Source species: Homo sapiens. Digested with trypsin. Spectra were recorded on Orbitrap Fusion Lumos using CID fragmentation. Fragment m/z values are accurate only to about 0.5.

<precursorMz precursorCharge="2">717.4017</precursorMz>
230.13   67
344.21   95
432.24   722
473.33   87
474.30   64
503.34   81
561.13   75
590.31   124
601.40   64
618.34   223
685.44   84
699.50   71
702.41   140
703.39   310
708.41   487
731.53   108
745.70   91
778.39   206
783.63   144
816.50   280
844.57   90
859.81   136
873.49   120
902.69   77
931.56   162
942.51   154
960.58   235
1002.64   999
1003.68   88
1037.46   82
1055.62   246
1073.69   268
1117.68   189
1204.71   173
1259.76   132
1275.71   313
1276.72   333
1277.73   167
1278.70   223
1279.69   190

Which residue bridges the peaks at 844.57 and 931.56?
That is a gap of 86.99, so it matches serine (S) (residue mass 87.03).

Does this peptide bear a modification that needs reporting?
Yes, a TMT 6/10/11-plex tag on the N-terminus.

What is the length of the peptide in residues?
Residues: 11.

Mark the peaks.
m/z 344.21: y2-NH3
m/z 432.24: b2
m/z 474.30: y3
m/z 503.34: b3
m/z 590.31: b4
m/z 601.40: y5-NH3
m/z 618.34: y5
m/z 685.44: b5-H2O
m/z 703.39: b5
m/z 708.41: precursor-H2O(2+)
m/z 731.53: y6
m/z 816.50: b6
m/z 844.57: y7
m/z 873.49: b7
m/z 931.56: y8
m/z 942.51: b8-H2O
m/z 960.58: b8
m/z 1002.64: y9
m/z 1003.68: y9+i
m/z 1055.62: b9-H2O
m/z 1073.69: b9
m/z 1117.68: y10
m/z 1259.76: b10

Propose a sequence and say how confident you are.
[+229.1629]-SDASLLGSLWR (confidence 99%)

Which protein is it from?
RecQ-like DNA helicase BLM (BLM, P54132), residues 419 to 429.

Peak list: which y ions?
y3, y5, y6, y7, y8, y9 and y10.